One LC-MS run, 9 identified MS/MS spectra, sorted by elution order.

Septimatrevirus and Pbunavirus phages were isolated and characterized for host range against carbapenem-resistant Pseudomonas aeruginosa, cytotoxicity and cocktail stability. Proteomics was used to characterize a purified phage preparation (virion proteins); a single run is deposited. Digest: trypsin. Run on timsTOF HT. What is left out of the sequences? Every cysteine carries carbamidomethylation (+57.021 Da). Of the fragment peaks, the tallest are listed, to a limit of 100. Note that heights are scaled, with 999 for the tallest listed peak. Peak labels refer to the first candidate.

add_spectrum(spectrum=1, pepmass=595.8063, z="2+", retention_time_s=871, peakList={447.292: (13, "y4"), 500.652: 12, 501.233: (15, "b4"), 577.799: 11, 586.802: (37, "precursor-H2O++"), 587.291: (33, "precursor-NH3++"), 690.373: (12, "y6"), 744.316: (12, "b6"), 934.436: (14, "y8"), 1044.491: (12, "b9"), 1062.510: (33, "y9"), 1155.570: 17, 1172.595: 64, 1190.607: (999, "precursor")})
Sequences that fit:
1. KQEDQDKATK, probability 90%
Matched intensity: 92% | Residues the ladder does not order: E3-D4, Q5-D6, K7-T9

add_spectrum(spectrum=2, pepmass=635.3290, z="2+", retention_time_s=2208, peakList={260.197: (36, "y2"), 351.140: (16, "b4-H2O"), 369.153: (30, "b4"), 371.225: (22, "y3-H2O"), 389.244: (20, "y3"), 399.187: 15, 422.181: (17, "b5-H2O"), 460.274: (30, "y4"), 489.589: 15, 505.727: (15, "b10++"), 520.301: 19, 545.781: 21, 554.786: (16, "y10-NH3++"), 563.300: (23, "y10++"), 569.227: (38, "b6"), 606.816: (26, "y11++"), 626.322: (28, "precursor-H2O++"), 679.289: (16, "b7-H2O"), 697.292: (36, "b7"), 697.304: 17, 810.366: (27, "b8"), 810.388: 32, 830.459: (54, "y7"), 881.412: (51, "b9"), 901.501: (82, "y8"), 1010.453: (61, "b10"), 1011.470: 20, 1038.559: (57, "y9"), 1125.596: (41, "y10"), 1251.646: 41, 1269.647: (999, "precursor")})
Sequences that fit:
1. GSSHAEQLAELK, probability 99%
Matched intensity: 91% | Residues the ladder does not order: L11-K12

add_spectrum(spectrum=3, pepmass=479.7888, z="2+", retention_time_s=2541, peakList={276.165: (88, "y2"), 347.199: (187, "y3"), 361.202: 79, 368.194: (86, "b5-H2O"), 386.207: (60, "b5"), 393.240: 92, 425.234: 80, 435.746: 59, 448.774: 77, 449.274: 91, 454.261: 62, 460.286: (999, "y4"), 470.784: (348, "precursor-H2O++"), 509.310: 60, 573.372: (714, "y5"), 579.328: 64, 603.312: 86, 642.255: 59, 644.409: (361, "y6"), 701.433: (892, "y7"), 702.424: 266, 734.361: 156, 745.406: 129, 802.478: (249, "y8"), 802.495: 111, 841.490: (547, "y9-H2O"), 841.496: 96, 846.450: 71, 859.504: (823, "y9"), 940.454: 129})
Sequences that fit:
1. VGTGAIIATR, probability 99%
Matched intensity: 75% | Residues the ladder does not order: T9-R10

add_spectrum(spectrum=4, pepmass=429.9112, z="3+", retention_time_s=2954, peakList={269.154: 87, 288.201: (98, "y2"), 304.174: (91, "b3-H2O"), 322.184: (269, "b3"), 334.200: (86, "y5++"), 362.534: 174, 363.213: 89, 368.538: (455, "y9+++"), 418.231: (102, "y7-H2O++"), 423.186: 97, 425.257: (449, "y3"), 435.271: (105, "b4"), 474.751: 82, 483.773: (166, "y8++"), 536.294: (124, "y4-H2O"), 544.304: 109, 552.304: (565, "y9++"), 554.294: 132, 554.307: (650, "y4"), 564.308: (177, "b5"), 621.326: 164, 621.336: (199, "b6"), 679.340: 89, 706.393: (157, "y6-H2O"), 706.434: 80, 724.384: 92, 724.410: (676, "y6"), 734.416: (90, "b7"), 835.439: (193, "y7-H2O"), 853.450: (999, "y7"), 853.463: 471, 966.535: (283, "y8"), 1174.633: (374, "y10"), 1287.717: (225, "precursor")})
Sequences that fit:
1. LAHIEGLEHLR, probability 99%
Matched intensity: 80% | Residues the ladder does not order: L10-R11

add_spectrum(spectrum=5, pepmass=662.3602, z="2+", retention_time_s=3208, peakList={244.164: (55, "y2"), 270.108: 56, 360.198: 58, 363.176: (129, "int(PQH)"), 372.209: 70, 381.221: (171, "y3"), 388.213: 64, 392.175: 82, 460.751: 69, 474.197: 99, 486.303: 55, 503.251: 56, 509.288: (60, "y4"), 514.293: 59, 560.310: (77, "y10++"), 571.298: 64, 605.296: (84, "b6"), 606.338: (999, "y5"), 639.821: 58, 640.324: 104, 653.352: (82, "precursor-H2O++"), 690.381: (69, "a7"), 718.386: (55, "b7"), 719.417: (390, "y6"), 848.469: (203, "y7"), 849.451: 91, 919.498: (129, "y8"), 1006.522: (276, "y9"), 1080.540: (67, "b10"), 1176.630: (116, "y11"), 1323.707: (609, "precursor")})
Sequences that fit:
1. FGLSAELPQHPK, probability 99%
Matched intensity: 78% | Residues the ladder does not order: P11-K12

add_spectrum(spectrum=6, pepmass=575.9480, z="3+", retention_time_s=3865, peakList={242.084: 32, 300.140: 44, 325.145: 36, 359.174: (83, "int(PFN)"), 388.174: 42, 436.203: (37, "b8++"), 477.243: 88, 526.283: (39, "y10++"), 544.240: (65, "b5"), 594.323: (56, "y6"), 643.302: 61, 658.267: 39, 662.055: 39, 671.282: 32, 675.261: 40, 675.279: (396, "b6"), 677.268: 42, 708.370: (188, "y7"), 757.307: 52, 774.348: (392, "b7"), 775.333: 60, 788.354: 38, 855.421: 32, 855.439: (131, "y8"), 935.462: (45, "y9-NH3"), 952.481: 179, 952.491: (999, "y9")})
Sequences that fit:
1. NDKGEMVPFNAFATGK, probability 90%
Matched intensity: 74% | Residues the ladder does not order: N1-E5, A11-K16

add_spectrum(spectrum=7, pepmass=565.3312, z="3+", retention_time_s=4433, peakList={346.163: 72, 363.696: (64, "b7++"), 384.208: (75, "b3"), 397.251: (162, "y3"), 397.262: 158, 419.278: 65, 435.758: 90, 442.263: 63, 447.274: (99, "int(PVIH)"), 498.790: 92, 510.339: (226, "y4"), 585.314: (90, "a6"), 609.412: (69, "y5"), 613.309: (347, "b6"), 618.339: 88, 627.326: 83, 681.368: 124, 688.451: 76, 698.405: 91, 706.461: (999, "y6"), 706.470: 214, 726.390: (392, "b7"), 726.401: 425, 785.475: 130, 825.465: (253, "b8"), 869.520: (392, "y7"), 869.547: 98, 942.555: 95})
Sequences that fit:
1. VHFTGALVYPVIHLK, probability 99%
Matched intensity: 62% | Residues the ladder does not order: V1-F3, T4-A6, H13-K15

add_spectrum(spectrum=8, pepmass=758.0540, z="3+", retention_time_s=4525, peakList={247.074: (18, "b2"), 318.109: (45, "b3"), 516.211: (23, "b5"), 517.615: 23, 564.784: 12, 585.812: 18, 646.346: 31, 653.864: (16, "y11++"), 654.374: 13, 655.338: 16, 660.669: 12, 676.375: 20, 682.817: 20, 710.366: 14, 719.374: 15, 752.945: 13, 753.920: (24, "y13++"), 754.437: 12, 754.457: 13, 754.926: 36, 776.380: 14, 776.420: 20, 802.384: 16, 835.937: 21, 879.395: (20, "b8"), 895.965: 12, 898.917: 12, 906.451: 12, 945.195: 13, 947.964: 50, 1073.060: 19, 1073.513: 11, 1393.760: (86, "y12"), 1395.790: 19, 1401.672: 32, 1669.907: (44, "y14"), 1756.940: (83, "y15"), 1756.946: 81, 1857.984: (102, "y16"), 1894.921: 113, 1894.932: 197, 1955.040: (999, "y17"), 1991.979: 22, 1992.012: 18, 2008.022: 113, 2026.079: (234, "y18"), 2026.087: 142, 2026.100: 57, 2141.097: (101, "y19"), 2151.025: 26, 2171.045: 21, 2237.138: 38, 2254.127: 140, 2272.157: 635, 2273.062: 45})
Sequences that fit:
1. MDAPTSYISPETYDKLTVIK, probability 90%
Matched intensity: 45% | Residues the ladder does not order: P10-K20

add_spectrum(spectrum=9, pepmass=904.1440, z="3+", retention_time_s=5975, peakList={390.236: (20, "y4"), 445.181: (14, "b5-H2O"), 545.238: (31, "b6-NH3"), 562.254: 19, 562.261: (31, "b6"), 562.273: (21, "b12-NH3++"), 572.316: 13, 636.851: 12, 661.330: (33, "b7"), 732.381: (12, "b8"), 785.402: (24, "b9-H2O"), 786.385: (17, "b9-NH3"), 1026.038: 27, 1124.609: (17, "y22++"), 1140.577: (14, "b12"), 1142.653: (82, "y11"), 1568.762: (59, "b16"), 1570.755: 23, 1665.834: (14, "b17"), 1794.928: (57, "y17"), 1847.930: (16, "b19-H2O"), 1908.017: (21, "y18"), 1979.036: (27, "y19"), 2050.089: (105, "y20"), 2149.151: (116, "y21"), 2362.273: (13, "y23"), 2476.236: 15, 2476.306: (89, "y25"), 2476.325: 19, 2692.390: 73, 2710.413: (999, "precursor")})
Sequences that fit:
1. SFGGNVVAAISHLGEEPSINDLIGSVK, probability 90%
Matched intensity: 90% | Residues the ladder does not order: S1-F2, S11-H12, L13-E16, S18-I23, G24-K27